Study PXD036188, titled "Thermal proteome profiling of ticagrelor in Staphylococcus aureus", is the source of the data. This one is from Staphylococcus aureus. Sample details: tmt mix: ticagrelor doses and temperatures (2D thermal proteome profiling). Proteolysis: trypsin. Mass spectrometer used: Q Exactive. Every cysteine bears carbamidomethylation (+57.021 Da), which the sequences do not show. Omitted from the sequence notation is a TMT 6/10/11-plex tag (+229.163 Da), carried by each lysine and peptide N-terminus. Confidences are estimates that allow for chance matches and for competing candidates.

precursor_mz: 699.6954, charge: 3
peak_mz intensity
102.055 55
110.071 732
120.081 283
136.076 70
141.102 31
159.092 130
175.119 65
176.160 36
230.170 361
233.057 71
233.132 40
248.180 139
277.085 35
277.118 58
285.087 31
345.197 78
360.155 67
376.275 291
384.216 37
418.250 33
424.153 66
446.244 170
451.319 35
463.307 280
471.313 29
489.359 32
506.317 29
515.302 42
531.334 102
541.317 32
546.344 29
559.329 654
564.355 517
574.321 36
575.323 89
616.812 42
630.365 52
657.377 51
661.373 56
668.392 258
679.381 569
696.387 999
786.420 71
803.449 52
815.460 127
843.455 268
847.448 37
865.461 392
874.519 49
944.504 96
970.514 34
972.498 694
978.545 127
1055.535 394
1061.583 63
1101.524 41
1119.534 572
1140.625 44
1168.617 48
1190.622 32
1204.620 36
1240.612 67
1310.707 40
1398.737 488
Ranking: {"DTLHFEM(+15.99)LWDTSK": 0.99}
PTMs: oxidation on M7; Error: -0.5 ppm; Share of listed intensity explained: 82%; Bond coverage: 12 of 12; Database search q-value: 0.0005; Species: Staphylococcus aureus; Residues the ladder does not order: none
Peak identities: 376.28 is y1 | 463.31 is y2 | 564.36 is y3 | 679.38 is y4 | 865.46 is y5 | 978.55 is y6 | 345.20 is b1 | 446.24 is b2 | 559.33 is b3 | 696.39 is b4 | 843.46 is b5 | 972.50 is b6 | 1119.53 is b7 | 616.81 is b8²⁺ | 546.34 is y3-H2O | 661.37 is y4-H2O | 847.45 is y5-H2O | 1061.58 is y7-CH4SO | 1190.62 is y8-CH4SO | 541.32 is b3-H2O | 1055.54 is b7-CH4SO | 1101.52 is b7-H2O | 1168.62 is b8-CH4SO | 418.25 is a2 | 531.33 is a3 | 668.39 is a4 | 815.46 is a5 | 944.50 is a6 | 277.09 is internal-EM(+15.99) | 277.12 is internal-FE | 424.15 is internal-FEM(+15.99) | 102.06 is E immonium | 110.07 is H immonium | 120.08 is F immonium | 159.09 is W immonium | 230.17 is tag ion